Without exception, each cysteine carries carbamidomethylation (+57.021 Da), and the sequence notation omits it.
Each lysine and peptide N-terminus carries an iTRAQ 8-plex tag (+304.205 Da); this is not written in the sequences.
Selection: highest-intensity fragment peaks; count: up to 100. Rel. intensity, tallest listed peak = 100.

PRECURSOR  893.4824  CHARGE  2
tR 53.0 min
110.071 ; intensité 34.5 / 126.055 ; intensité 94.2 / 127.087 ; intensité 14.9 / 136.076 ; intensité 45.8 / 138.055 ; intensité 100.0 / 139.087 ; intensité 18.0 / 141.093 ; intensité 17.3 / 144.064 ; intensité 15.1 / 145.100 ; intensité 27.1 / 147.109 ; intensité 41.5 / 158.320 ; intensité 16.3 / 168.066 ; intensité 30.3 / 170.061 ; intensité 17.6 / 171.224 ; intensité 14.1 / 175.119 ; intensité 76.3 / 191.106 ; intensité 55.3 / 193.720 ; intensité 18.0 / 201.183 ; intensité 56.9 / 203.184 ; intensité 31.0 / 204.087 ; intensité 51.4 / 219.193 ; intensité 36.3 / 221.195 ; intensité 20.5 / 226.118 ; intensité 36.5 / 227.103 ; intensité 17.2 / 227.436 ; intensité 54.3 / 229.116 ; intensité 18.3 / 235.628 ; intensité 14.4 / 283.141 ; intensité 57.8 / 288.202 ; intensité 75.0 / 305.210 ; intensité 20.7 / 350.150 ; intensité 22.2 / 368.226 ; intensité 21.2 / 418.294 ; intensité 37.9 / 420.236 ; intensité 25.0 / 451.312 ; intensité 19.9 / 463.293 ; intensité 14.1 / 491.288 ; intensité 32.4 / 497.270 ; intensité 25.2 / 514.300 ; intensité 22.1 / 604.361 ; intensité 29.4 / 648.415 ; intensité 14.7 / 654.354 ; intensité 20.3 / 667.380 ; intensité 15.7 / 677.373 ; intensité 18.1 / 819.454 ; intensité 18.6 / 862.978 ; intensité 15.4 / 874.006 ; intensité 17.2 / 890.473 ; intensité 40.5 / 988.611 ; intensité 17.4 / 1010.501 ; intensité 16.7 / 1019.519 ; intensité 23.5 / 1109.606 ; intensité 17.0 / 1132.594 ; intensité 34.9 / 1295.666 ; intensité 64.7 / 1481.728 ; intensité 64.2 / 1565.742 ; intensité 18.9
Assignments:
175.119 y1 +R
288.202 y2 +L
514.300 y4 +PE
677.373 y5 +Y
890.473 y7 +NV
1019.519 y8 +E
1132.594 y9 +L
1295.666 y10 +Y
491.288 b1 +W
654.354 b2 +Y
1109.606 b6
497.270 y4-NH3
1481.728 b9-NH3
463.293 a1
136.076 Imm-Y
Proposed sequence: WYLENVYPELR (confidence 90%)
Modifications: only the fixed ones
Elemental formula: C78[13C]7H124N19[15N]O22
Monoisotopic mass: 1784.9404 Da
Mass error: +5.5 ppm
Matched intensity: 32%
Cleavages seen: 8 of 10

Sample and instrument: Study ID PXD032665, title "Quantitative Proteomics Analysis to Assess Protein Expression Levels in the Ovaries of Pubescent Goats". Organism(s): Capra hircus. Conditions of this sample: strain: Anhui white goat; material: ovary; itraq mix: prepubertal and pubertal ovaries. Digestion enzyme: trypsin. Instrument = Q Exactive HF.